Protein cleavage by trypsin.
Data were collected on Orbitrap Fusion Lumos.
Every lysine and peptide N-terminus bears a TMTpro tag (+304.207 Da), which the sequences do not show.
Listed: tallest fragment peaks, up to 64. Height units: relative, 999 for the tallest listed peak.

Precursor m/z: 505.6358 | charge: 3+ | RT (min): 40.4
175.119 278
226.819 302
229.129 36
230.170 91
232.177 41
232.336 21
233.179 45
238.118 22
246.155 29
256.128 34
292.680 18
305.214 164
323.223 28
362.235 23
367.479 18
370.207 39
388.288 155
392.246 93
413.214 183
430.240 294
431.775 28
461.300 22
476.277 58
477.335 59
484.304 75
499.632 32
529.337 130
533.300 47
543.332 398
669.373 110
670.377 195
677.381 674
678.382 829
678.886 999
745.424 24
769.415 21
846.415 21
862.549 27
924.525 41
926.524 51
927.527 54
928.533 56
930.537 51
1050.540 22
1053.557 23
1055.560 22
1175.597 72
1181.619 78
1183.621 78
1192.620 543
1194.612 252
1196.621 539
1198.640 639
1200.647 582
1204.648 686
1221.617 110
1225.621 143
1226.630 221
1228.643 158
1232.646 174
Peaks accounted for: 175.119 y1 | 229.129 y2-17 | 246.155 y2 | 305.214 tag ion | 392.246 b1 | 413.214 y4-17 | 430.240 y4 | 431.775 y5^2 | 499.632 prec-18^3 | 543.332 b4^2 | 862.549 y5
What it could be:
  SNFKPSAR 0.90
Mods: only the fixed ones
Chemical formula: C55[13C]14H113N15[15N]4O18
Intensity explained: 15%
Precursor neutral mass: 1513.886 Da